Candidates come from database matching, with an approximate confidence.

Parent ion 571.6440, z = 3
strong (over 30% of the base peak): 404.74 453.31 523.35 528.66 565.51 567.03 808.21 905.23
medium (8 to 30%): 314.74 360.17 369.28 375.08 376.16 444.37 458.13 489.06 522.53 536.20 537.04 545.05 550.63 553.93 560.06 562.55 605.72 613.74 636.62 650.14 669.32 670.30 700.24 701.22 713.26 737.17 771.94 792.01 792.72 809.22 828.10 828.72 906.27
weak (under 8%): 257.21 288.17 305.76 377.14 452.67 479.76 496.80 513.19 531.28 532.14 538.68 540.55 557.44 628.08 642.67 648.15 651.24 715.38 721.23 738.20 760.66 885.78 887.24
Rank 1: (tmt)-SYVSAAPSAFQSLR, secure, 99%
Mods: a TMT 6/10/11-plex tag on the N-terminus | Error: +0.3 ppm | Intensity explained: 39% | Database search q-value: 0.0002 | Source protein: 480-kDa ankyrinG (Ank3, W6PPR4) | Location: 1779-1792 | Protein's organism: Mus musculus | Measured neutral mass: 1711.910 Da
Fragment ions: y8++ or b7++ at 453.31, y7++ at 404.74, y7+ or b6+ at 808.21, y8+ or b7+ at 905.23, precursor-H2O+++ at 565.51, y5+ at 650.14, y9++ at 489.06, b5+ at 737.17, b12++ at 713.26, b10++ at 605.72, y3+ at 375.08, b9++ at 532.14, b8++ at 496.80, b13-H2O++ at 760.66, y5+ M+1 at 651.24, b4-H2O+ at 648.15, y6+ at 721.23, b5+ M+1 at 738.20

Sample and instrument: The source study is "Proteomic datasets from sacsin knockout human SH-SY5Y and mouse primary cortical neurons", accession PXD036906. The sample under study is from Mus musculus. The study asks how loss of sacsin, the protein mutated in the inherited cerebellar ataxia ARSACS, causes cellular deficits. Sacsin knockout and wild type human SH-SY5Y cells and mouse primary cortical neurons were profiled by proteome, phosphoproteome, kinome and surfaceome analyses. The single run here is a TMT-multiplexed primary neuron proteome search result that combines both genotypes. Digestion of the proteins employed trypsin. Precursors were fragmented using CID. Fragments were measured at unit resolution, so match them within 0.5 m/z.